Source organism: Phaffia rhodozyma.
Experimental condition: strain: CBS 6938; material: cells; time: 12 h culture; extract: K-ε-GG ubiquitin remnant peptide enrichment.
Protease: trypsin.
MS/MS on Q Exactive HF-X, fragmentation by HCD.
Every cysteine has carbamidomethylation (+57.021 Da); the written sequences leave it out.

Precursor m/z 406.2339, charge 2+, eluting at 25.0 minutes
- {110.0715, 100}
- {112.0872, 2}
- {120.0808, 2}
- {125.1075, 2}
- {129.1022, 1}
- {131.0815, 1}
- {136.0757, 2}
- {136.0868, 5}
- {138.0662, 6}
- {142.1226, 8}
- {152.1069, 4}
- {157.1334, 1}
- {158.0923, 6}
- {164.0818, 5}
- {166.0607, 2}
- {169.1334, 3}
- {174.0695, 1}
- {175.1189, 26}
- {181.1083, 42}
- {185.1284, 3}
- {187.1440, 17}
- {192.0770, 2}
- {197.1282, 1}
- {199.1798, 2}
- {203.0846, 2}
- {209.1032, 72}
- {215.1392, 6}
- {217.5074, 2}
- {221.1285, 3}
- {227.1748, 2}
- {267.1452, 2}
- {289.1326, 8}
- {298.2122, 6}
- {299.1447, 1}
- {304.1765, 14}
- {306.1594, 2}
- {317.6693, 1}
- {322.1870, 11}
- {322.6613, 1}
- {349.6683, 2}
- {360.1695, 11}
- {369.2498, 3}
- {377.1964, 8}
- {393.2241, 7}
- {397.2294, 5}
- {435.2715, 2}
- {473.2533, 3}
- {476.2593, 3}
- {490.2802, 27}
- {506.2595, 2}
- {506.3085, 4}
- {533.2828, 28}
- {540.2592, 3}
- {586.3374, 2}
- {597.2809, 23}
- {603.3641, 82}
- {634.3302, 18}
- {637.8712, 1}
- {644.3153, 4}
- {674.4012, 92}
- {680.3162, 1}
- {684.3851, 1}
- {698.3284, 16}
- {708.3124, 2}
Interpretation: HAIIAMR
Match probability: 99%
Mods: none
Error: -0.2 ppm
Matched intensity: 74%
Cleavages seen: 6 of 6
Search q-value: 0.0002
Precursor neutral mass: 810.453 Da
Residues whose order the peaks leave open: none
Interpreted peaks:
- {110.0715, 100} [immonium H]
- {112.0872, 2} [immonium R-NH3]
- {120.0808, 2} [?]
- {125.1075, 2} [?]
- {129.1022, 1} [?]
- {131.0815, 1} [?]
- {136.0757, 2} [?]
- {136.0868, 5} [?]
- {138.0662, 6} [?]
- {142.1226, 8} [?]
- {152.1069, 4} [?]
- {157.1334, 1} [int AI-CO]
- {158.0923, 6} [y1-NH3]
- {164.0818, 5} [?]
- {166.0607, 2} [?]
- {169.1334, 3} [?]
- {174.0695, 1} [?]
- {175.1189, 26} [y1]
- {181.1083, 42} [a2]
- {185.1284, 3} [int AI]
- {187.1440, 17} [?]
- {192.0770, 2} [?]
- {197.1282, 1} [?]
- {199.1798, 2} [int II-CO]
- {203.0846, 2} [int AM]
- {209.1032, 72} [b2]
- {215.1392, 6} [?]
- {217.5074, 2} [?]
- {221.1285, 3} [?]
- {227.1748, 2} [int II]
- {267.1452, 2} [?]
- {289.1326, 8} [y2-NH3]
- {298.2122, 6} [int AII]
- {299.1447, 1} [?]
- {304.1765, 14} [b3-H2O]
- {306.1594, 2} [y2]
- {317.6693, 1} [?]
- {322.1870, 11} [b3]
- {322.6613, 1} [?]
- {349.6683, 2} [?]
- {360.1695, 11} [y3-NH3]
- {369.2498, 3} [int AIIA]
- {377.1964, 8} [y3]
- {393.2241, 7} [?]
- {397.2294, 5} [parent-H2O^2]
- {435.2715, 2} [b4]
- {473.2533, 3} [y4-NH3]
- {476.2593, 3} [?]
- {490.2802, 27} [y4]
- {506.2595, 2} [?]
- {506.3085, 4} [b5]
- {533.2828, 28} [?]
- {540.2592, 3} [?]
- {586.3374, 2} [y5-NH3]
- {597.2809, 23} [?]
- {603.3641, 82} [y5]
- {634.3302, 18} [?]
- {637.8712, 1} [?]
- {644.3153, 4} [?]
- {674.4012, 92} [y6]
- {680.3162, 1} [?]
- {684.3851, 1} [?]
- {698.3284, 16} [?]
- {708.3124, 2} [?]